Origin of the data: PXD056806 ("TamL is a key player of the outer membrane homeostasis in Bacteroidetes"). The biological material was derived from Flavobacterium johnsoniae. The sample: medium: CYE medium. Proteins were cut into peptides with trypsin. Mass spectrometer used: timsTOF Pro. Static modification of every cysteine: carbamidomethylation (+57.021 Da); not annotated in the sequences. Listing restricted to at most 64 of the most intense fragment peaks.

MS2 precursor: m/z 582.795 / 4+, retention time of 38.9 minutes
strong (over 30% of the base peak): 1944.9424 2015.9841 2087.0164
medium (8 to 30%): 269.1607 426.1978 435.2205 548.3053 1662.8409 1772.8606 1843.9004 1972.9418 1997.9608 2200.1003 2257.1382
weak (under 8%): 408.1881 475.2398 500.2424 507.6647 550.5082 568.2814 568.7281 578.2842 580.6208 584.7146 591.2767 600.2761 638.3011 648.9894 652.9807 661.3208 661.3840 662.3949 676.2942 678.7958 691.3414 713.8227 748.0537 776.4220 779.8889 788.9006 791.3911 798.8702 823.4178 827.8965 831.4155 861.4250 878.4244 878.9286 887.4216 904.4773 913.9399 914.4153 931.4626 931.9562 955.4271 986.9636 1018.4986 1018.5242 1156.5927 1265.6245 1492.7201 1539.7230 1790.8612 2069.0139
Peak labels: none made
Peptide call: unidentified
Neutral mass: 2327.151 Da